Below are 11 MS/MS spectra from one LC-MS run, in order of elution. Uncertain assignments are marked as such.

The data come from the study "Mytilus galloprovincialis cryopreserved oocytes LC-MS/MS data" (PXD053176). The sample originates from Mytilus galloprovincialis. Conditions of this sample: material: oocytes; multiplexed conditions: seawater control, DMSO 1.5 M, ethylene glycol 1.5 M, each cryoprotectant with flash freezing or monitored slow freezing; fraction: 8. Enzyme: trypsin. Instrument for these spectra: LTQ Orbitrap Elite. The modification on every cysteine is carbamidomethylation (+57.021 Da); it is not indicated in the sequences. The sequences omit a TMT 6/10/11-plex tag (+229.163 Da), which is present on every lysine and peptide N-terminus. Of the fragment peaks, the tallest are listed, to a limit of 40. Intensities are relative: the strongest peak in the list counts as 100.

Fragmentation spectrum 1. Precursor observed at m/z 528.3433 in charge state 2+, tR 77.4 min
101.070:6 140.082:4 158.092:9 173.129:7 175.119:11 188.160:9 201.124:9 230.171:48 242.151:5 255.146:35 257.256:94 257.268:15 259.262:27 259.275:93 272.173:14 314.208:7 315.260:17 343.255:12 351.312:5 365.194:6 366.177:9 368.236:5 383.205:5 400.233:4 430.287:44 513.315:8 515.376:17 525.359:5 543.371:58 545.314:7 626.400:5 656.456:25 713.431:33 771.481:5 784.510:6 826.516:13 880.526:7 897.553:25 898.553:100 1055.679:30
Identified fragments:
  175.119 y1+ +R
  272.173 y2+ +P
  400.233 y3+ +Q
  513.315 y4+ +I
  626.400 y5+ +I
  713.431 y6+ +S
  343.255 b1+ +I
  430.287 b2+ +S
  543.371 b3+ +I
  656.456 b4+ +I
  784.510 b5+ +Q
  158.092 y1-NH3+
  255.146 y2-NH3+
  383.205 y3-NH3+
  525.359 b3-H2O+
  315.260 a1+
  515.376 a3+
  1055.679 p+
  314.208 internal SII
  101.070 immonium Q
  230.171 tag ion
Sequence: ISIIQPR, 0.90
Modified residues: only the fixed ones
Precursor error: +1.8 ppm

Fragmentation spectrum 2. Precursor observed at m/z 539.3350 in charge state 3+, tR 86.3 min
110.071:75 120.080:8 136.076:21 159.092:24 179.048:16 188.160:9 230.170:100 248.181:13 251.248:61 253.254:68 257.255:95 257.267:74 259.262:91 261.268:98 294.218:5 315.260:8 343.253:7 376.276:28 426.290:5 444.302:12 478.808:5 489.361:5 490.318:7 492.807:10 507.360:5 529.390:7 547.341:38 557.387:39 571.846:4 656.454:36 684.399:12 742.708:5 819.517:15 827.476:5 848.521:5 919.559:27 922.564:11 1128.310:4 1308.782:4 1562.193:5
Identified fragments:
  376.276 y1+ +K
  490.318 y2+ +N
  547.341 y3+ +G
  684.399 y4+ +H
  343.253 b1+ +I
  444.302 b2+ +T
  557.387 b3+ +L
  656.454 b4+ +V
  819.517 b5+ +Y
  426.290 b2-H2O+
  315.260 a1+
  529.390 a3+
  110.071 immonium H
  136.076 immonium Y
  230.170 tag ion
Sequence: ITLVYIHGNK, 0.99
Modified residues: only the fixed ones
Precursor error: -1.9 ppm
Organism: Mytilus galloprovincialis

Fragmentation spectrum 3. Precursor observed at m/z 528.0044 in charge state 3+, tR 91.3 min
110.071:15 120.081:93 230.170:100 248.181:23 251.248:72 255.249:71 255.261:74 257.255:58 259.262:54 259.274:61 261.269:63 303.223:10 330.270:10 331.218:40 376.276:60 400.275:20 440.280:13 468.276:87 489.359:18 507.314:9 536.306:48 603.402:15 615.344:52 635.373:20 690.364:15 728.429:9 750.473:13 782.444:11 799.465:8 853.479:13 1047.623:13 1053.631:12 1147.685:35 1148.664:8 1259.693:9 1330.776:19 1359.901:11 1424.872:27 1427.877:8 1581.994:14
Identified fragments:
  376.276 y1+ +K
  489.359 y2+ +L
  603.402 y3+ +N
  230.170 tag ion
Sequence: DYIKNLK as its M+1 isotope, 0.10 or KIEFVMK, 0.10 or KLEFVMK, 0.10 or none of these, 0.70
Likely co-fragmented peptide: THFIAFVCK (3+, m/z 527.64): b2+ 468.276, y2+ 536.306, b3+ 615.344, y3+ 635.373, b4+ 728.429, y4+ 782.444, b5+ 799.465, y5+ 853.479

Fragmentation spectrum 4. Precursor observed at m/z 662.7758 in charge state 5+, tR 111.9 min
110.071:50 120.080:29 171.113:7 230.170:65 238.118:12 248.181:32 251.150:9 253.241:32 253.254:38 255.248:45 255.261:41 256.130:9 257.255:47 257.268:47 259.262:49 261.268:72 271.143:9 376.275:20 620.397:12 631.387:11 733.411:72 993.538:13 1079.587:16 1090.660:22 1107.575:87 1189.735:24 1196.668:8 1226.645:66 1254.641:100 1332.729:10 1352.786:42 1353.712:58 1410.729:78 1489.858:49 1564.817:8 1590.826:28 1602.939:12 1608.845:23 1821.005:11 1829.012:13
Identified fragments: no assignments
Sequence: no confident match

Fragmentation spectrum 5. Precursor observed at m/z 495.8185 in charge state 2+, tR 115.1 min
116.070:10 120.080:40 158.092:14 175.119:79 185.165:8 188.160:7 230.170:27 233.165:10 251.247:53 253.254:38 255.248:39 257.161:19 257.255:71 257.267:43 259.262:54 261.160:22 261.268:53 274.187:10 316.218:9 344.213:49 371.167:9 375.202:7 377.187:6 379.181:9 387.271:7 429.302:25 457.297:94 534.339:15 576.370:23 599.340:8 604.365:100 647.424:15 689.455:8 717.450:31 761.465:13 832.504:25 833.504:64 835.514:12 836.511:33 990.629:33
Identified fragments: no assignments
Sequence: none found

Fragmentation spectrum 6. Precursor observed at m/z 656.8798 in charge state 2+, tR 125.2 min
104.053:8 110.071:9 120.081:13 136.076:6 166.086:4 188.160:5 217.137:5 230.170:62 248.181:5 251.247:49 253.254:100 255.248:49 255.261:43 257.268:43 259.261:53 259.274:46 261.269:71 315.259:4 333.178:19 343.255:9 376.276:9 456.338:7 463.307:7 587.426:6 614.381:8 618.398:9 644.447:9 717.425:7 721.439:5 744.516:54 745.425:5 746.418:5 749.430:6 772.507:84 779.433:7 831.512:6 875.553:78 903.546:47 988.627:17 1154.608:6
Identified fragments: no assignments
Sequence: no confident match

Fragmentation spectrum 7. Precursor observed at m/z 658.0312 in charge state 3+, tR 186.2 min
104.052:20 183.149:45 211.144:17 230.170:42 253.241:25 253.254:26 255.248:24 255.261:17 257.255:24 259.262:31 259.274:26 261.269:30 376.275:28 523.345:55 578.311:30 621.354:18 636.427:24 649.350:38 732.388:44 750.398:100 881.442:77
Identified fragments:
  376.275 y1+ +K
  523.345 y2+ +F
  636.427 y3+ +L
  578.311 b3+ +FSN
  649.350 b4+ +A
  750.398 b5+ +T
  881.442 b6+ +M
  732.388 b5-H2O+
  621.354 a4+
  183.149 internal PI-CO
  211.144 internal PI
  104.052 immonium M
  230.170 tag ion
Sequence: FSNATMPIMNLFK, 0.99
Modified residues: only the fixed ones
Precursor error: -0.5 ppm
Organism: Mytilus galloprovincialis

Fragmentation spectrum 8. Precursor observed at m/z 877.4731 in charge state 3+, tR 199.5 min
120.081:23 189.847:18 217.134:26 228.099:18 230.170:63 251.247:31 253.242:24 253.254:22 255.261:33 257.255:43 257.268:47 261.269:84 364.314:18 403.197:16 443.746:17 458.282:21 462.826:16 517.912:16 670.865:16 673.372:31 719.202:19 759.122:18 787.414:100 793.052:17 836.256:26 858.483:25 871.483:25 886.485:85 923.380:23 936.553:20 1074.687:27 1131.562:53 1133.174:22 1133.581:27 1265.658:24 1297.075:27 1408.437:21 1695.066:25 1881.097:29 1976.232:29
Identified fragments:
  871.483 y6+
  458.282 b2+ +LD
  673.372 b5+ +ASG
  787.414 b6+ +N
  886.485 b7+ +V
  1131.562 b9+ +MN
  858.483 a7+
  403.197 internal PFTG
  120.081 immonium F
  230.170 tag ion
Sequence: LDASGNVMNPFTGIIGGAFYK, 0.90
Modified residues: only the fixed ones
Precursor error: -0.2 ppm
Organism: Mytilus galloprovincialis

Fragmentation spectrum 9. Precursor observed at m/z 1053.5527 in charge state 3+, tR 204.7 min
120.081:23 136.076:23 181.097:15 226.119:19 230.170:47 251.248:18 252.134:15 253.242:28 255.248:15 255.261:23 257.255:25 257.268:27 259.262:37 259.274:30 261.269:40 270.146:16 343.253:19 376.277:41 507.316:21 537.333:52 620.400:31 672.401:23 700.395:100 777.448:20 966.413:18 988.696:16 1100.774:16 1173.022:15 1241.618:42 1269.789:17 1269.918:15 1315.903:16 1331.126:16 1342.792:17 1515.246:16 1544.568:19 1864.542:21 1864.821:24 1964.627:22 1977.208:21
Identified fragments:
  376.277 y1+ +K
  507.316 y2+ +M
  620.400 y3+ +I
  343.253 b1+ +I
  537.333 b3+ +GH
  700.395 b4+ +Y
  672.401 a4+
  252.134 internal APT-H2O
  270.146 internal APT
  120.081 immonium F
  136.076 immonium Y
  230.170 tag ion
Sequence: IGHYPQWEAPTAFIEAYSTFIMK, 0.90
Modified residues: only the fixed ones
Precursor error: +0.3 ppm
Organism: Mytilus galloprovincialis

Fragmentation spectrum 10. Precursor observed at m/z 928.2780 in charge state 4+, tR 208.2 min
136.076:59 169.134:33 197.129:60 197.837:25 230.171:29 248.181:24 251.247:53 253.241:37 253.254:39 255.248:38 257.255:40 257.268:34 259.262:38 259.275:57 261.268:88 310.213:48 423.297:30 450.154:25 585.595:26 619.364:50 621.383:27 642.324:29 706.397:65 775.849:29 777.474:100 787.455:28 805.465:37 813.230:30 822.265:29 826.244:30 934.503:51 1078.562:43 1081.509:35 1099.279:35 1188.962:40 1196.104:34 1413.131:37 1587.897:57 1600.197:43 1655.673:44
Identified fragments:
  621.383 y5+
  777.474 y7+ +GV
  619.364 b3+ +FLE
  706.397 b4+ +S
  805.465 b5+ +V
  934.503 b6+ +E
  1078.562 b8+ +GS
  787.455 b5-H2O+
  310.213 internal PVL
  423.297 internal PVLL
  136.076 immonium Y
  230.171 tag ion
Sequence: FLESVEGSQNYPVLLLTLLDKDGVPVHLR, 0.90
Modified residues: only the fixed ones
Precursor error: -0.8 ppm

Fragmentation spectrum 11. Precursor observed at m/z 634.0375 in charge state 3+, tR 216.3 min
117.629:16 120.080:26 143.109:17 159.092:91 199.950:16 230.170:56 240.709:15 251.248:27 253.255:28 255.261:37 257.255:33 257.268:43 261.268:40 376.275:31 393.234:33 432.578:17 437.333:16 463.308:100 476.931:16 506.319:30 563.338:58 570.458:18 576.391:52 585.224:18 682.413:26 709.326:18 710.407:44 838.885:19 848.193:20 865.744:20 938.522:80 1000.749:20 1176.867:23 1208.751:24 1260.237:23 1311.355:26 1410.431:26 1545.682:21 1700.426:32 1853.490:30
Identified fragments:
  376.275 y1+ +K
  463.308 y2+ +S
  576.391 y3+ +L
  393.234 b1+ +Y
  506.319 b2+ +L
  563.338 b3+ +G
  710.407 b4+ +F
  938.522 b6+ +LD
  682.413 a4+
  120.080 immonium F
  159.092 immonium W
  230.170 tag ion
Sequence: YLGFLDLSWLSK, 0.99
Modified residues: only the fixed ones
Precursor error: -0.3 ppm
Organism: Mytilus galloprovincialis